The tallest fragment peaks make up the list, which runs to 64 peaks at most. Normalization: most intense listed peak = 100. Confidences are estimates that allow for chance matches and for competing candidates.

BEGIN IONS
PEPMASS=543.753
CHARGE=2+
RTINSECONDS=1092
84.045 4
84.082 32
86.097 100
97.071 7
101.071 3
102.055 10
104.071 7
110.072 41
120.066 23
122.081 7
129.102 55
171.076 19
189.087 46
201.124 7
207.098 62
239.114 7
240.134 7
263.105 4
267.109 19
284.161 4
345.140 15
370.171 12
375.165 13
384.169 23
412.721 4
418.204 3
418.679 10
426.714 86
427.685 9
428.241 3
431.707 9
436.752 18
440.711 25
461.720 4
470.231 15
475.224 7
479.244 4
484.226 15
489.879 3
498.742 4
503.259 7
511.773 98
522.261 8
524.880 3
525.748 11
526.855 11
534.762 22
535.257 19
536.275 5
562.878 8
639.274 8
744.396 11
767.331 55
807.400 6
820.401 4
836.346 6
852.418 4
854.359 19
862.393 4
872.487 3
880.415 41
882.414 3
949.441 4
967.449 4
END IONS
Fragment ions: 84.045 -> imm E-18, 84.082 -> imm K-17, 86.097 -> imm L/I, 102.055 -> y1-18, 110.072 -> imm H, 120.066 -> y1, 189.087 -> y2-18, 201.124 -> int. IS, 207.098 -> y2, 239.114 -> a2, 267.109 -> b2, 375.165 -> b7-18^2, 384.169 -> b7^2, 431.707 -> b8-18^2, 440.711 -> b8^2, 475.224 -> y9^2, 484.226 -> b9^2, 639.274 -> b5, 767.331 -> b7, 820.401 -> y8, 852.418 -> a8, 862.393 -> b8-18, 880.415 -> b8, 949.441 -> y9, 967.449 -> b9
Best hit: HEKEDGAIST, 90%
Modifications: none
Chemical formula: C44H71N13O19
Monoisotopic mass: 1085.4989 Da
Matched intensity: 51%
Bonds covered: 6 of 9
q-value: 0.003
Protein match: T-complex protein 1 subunit theta (CCT8, P50990)
Residues: 365-374
Neutral mass: 1085.491 Da

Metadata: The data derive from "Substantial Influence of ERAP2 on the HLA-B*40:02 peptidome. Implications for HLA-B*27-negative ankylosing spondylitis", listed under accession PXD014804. The sample was obtained from Homo sapiens. Conditions of this sample: strain: HMy2.C1R transfected with HLA-B*40:02; material: B lymphoblastoid cells; extract: HLA class I-bound peptides (W6/32 immunoaffinity, acid elution). Enzyme: none (no digestion step). The mass spectrometer used was Q Exactive, with HCD as the fragmentation method.